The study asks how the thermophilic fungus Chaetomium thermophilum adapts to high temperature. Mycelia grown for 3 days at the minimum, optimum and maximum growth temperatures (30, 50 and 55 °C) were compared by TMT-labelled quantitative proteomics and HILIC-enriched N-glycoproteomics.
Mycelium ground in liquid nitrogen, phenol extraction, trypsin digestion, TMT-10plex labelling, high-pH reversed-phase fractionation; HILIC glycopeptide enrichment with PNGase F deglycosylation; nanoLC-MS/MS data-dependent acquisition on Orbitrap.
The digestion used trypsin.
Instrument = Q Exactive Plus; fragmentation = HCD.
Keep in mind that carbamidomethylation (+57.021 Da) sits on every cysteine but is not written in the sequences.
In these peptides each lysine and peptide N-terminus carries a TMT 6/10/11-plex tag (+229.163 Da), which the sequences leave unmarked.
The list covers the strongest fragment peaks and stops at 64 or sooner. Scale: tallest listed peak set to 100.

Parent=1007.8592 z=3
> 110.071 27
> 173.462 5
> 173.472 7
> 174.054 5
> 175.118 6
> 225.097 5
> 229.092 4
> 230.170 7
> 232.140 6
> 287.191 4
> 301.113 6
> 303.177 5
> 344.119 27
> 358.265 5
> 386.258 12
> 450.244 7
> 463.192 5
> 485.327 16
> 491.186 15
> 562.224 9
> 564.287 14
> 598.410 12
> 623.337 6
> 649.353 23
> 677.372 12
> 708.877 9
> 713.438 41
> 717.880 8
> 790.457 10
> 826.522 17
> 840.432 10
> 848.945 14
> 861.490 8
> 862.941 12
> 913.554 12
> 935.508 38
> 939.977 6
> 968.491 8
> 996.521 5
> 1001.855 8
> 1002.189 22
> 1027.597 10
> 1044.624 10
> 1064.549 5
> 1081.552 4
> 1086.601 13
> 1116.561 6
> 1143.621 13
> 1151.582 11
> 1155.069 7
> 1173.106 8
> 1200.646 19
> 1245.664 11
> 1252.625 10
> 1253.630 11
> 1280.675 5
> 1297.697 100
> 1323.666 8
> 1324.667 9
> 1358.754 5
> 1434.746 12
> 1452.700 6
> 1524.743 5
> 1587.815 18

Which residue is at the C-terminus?
Arginine, written R.

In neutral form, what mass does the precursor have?
(m/z − 1.00728) × 3 = 3020.556 Da.

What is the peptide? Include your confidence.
{"GVVLDLSNW[Dioxidation]LNDHPGGPQALINFAGR": "90%"}

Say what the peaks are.
175.12 -> y1, 232.14 -> y2, 303.18 -> y3, 450.24 -> y4, 564.29 -> y5, 677.37 -> y6, 790.46 -> y7, 861.49 -> y8, 1086.60 -> y10, 1143.62 -> y11, 1200.65 -> y12, 1297.70 -> y13, 649.35 -> y13^2, 1434.75 -> y14, 717.88 -> y14^2, 1155.07 -> y21^2, 287.19 -> b1, 386.26 -> b2, 485.33 -> b3, 598.41 -> b4, 713.44 -> b5, 826.52 -> b6, 913.55 -> b7, 1027.60 -> b8, 1245.66 -> b9, 1358.75 -> b10, 1587.82 -> b12, 862.94 -> b13^2, 939.98 -> b15^2, 968.49 -> b16^2, 1116.56 -> b19^2, 1173.11 -> b20^2, 1280.68 -> y13-17, 358.27 -> a2, 1001.86 -> precursor-18^3, 1002.19 -> precursor-17^3, 110.07 -> imm H, 230.17 -> whole tag

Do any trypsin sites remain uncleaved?
None present.

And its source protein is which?
fumarate reductase (NADH) (CTHT_0054940, G0SBV6, Chaetomium thermophilum), residues 563 to 588.